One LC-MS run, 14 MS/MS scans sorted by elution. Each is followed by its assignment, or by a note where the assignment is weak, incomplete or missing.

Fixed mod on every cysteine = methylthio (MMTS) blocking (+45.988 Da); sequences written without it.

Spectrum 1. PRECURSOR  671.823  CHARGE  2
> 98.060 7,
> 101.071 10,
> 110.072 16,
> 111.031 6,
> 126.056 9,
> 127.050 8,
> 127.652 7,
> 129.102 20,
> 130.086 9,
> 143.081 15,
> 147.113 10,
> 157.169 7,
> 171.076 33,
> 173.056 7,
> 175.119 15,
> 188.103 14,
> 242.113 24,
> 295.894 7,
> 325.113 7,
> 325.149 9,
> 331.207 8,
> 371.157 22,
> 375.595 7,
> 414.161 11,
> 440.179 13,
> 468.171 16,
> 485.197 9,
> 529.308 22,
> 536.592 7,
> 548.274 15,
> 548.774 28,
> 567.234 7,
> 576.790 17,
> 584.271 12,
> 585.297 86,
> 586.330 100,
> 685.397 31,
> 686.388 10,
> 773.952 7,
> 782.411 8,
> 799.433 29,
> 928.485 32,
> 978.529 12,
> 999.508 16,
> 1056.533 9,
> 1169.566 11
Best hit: none found
Neutral mass: 1341.631 Da

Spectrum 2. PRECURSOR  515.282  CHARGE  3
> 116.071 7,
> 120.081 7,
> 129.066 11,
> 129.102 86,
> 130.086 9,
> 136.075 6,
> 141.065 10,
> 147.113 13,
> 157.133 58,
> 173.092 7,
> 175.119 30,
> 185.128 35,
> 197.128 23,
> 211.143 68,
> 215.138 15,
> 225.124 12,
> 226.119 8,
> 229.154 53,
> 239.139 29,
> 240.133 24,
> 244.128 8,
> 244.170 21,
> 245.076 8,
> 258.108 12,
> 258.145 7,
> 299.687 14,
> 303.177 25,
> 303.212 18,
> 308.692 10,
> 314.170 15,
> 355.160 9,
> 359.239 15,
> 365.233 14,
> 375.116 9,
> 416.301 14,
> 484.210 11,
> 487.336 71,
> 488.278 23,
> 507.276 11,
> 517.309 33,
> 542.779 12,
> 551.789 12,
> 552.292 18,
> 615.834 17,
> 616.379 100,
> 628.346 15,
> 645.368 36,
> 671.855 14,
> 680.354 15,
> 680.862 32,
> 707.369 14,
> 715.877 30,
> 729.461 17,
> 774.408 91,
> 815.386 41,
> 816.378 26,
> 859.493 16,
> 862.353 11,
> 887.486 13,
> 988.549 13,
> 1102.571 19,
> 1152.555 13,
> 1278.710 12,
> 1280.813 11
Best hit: none found
Neutral mass: 1542.824 Da

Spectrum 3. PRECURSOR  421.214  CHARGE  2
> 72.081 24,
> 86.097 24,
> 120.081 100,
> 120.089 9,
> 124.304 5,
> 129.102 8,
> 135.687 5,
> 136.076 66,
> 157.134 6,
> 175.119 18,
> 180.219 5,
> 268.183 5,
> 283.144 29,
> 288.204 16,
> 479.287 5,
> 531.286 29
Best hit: FYGGELR, 60%
Neutral mass: 840.413 Da
Assignments: 86.097 is imm. L/I, 120.081 is imm. F, 136.076 is imm. Y, 175.119 is y1, 283.144 is a2, 288.204 is y2, 531.286 is y5

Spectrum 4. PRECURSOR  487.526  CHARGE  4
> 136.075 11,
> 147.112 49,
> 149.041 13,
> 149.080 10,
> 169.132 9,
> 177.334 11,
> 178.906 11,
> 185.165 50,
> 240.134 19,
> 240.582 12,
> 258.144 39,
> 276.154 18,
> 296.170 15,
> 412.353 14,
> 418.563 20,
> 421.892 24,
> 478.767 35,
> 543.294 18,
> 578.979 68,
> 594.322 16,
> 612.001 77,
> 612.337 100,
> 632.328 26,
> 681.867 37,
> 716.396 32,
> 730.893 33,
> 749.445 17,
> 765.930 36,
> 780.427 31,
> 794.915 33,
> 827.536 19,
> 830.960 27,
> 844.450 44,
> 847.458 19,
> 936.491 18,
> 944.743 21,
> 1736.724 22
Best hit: unassigned
Neutral mass: 1946.075 Da

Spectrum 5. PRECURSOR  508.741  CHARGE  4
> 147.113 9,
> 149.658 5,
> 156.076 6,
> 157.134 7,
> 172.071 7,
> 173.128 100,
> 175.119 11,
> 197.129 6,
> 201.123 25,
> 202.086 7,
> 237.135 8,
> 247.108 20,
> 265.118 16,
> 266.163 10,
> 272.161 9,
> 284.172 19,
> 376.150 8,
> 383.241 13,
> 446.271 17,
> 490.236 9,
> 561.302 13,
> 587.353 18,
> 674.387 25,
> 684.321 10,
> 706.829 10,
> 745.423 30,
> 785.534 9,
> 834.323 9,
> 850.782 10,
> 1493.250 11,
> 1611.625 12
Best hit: no reliable match
Neutral mass: 2030.935 Da

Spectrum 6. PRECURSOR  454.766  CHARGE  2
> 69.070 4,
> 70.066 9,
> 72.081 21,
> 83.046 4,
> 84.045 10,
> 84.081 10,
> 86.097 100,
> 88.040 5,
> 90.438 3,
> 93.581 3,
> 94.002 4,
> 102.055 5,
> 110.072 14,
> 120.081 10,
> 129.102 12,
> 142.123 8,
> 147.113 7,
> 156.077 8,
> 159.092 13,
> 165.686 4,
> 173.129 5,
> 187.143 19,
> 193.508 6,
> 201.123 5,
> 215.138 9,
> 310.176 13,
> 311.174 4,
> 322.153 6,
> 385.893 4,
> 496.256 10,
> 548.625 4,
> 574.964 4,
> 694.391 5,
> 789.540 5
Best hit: ITVVWYK, 55%
Neutral mass: 907.517 Da
Assignments: 72.081 is imm. V, 84.081 is imm. K-NH3, 86.097 is imm. L/I, 129.102 is y1-H2O, 147.113 is y1, 159.092 is imm. W, 173.129 is int(TV-CO), 187.143 is a2, 201.123 is int(TV), 215.138 is b2, 310.176 is y2, 496.256 is y3, 694.391 is y5

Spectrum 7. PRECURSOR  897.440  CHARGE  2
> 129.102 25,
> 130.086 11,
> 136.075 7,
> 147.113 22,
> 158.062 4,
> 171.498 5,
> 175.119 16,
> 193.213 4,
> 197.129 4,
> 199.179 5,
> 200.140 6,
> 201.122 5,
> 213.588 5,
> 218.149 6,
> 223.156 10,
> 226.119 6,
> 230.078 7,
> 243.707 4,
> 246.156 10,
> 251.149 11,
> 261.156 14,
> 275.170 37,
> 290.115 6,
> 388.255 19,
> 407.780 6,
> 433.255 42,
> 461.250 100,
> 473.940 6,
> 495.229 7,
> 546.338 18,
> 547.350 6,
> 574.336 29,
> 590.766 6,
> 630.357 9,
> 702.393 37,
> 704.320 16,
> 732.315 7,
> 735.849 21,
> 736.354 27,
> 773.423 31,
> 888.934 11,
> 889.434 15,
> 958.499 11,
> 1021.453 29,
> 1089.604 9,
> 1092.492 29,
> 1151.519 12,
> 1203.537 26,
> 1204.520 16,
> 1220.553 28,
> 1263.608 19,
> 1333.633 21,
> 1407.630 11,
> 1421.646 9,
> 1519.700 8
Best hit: unidentified
Neutral mass: 1792.865 Da

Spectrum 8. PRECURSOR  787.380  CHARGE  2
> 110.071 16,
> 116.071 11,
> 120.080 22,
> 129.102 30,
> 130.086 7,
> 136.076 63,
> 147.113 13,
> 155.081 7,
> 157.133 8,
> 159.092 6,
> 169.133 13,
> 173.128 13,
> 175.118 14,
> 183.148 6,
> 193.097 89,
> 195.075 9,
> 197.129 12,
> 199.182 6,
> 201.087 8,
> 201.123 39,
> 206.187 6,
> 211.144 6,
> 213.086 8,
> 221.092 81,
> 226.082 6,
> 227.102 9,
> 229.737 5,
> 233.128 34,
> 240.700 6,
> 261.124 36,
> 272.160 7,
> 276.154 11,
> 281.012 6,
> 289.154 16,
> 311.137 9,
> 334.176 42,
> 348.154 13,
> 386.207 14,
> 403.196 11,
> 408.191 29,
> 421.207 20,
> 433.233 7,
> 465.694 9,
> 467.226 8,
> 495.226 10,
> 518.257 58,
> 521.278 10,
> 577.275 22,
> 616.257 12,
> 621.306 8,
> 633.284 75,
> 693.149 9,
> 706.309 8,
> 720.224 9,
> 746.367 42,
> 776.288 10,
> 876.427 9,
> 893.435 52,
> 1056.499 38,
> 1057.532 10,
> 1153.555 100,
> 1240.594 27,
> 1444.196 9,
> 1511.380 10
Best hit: unidentified
Neutral mass: 1572.745 Da

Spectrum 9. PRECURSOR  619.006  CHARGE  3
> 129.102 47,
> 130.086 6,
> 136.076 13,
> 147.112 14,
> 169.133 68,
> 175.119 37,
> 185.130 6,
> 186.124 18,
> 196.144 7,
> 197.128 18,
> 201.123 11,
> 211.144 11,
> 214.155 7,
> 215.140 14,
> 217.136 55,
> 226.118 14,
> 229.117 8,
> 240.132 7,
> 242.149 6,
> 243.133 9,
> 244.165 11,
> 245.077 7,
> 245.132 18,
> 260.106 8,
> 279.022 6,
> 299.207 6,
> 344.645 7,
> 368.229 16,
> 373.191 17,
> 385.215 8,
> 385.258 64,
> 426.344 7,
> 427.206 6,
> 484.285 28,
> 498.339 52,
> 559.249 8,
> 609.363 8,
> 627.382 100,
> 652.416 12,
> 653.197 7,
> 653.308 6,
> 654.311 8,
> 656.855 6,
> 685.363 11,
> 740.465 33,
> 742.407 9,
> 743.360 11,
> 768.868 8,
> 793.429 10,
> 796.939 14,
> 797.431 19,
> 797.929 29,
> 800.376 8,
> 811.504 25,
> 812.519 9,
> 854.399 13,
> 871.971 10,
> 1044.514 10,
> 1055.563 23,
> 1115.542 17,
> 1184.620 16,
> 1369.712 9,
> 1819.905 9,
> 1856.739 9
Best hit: not identified
Neutral mass: 1853.996 Da

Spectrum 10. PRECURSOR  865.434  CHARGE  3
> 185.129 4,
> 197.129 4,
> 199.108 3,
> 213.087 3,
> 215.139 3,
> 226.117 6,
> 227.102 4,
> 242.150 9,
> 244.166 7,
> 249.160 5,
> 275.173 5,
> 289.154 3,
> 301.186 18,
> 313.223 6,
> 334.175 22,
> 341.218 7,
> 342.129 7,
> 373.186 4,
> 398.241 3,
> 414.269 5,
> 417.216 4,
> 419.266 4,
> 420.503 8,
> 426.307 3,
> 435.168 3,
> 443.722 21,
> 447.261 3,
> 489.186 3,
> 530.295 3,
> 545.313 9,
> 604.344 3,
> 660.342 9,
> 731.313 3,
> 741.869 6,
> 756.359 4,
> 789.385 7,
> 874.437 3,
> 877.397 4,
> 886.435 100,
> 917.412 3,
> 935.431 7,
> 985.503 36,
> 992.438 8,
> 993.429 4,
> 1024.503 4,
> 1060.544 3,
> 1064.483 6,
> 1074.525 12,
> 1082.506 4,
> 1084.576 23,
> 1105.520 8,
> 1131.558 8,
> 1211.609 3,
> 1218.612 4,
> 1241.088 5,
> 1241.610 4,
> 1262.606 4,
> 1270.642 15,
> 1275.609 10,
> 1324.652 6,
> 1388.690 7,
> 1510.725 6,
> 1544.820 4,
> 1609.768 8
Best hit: none found
Neutral mass: 2593.280 Da

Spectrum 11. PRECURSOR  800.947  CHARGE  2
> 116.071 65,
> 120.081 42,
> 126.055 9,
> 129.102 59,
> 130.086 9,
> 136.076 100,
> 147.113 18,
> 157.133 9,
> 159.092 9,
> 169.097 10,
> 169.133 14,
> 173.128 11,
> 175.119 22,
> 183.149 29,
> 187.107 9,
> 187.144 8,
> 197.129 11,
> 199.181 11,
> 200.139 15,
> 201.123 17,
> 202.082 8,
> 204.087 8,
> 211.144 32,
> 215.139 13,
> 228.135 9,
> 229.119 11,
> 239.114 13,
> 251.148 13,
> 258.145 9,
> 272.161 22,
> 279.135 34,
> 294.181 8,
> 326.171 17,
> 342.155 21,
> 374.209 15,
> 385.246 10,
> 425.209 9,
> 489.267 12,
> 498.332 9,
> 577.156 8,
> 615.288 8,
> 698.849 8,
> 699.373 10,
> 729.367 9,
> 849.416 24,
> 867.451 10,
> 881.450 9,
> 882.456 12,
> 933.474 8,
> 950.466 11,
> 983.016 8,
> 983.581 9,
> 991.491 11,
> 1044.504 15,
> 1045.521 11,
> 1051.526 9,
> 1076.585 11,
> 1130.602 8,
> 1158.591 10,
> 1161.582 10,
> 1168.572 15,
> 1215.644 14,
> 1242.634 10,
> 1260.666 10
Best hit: no peptide assigned
Neutral mass: 1599.879 Da

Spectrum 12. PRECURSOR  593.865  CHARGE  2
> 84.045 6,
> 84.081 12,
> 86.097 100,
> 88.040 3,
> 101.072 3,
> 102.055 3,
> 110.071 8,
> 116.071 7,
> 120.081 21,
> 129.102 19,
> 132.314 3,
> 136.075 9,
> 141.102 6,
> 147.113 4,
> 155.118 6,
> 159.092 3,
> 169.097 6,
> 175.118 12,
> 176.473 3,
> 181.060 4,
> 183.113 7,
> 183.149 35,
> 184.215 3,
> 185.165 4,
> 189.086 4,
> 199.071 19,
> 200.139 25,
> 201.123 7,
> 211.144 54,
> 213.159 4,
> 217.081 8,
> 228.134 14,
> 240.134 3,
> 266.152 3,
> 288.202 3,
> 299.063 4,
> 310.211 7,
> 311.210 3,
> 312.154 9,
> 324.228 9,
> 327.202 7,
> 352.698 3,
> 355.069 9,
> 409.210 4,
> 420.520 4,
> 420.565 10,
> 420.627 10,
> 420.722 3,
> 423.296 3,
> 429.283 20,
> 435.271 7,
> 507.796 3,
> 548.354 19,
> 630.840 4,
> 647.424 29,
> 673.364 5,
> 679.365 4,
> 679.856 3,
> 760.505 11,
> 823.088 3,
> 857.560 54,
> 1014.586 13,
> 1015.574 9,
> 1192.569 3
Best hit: unassigned
Neutral mass: 1185.715 Da

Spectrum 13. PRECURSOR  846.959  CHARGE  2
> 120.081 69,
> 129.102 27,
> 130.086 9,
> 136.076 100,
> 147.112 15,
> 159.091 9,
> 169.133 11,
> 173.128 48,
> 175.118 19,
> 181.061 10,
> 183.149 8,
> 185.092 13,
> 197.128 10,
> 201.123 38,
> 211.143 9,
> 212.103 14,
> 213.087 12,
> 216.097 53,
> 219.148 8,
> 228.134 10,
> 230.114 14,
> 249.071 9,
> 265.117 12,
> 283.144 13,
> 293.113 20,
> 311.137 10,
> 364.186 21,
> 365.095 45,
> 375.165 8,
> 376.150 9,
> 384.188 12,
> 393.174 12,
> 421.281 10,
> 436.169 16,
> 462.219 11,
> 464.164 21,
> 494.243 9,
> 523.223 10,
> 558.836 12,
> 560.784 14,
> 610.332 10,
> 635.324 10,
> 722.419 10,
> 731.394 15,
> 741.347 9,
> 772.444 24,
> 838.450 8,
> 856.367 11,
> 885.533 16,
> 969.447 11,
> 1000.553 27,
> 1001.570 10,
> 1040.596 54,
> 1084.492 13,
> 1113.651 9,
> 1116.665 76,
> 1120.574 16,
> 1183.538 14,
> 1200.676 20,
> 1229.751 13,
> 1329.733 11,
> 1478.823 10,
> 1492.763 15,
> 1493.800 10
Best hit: TVYESLDIGWQLLR, 90%
Calculated monoisotopic mass: 1691.8883 Da
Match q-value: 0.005
Species: Diaphorina citri
Neutral mass: 1691.903 Da
Residues the ladder does not order: T1-V2, G9-L13
Assignments: 136.076 is imm. Y, 159.091 is imm. W, 173.128 is a2, 175.118 is y1, 201.123 is b2, 364.186 is b3, 772.444 is y6, 838.450 is parent-NH3++, 885.533 is y7, 1000.553 is y8, 1113.651 is y9, 1200.676 is y10, 1329.733 is y11, 1492.763 is y12

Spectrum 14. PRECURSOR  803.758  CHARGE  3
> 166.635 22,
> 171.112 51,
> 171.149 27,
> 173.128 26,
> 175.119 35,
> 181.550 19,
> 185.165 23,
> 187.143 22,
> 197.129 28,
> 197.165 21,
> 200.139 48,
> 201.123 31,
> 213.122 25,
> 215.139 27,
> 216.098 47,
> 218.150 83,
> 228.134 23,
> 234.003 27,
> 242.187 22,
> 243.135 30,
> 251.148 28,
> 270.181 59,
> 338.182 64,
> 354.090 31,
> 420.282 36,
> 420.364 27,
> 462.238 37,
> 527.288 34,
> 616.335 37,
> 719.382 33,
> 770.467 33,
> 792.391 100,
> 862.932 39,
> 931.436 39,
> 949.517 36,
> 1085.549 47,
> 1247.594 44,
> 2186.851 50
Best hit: unassigned
Neutral mass: 2408.252 Da

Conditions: The sample was taken from Diaphorina citri. The study compares protein profiles of blue and non-blue (gray and yellow) color morphs of the Asian citrus psyllid, which differ in flight capacity and in how efficiently they transmit the Huanglongbing-associated bacterium. It also asks how infection with that bacterium changes the abundance of immunity-related proteins in each morph. Digestion: trypsin. Mass spectrometer: Q Exactive.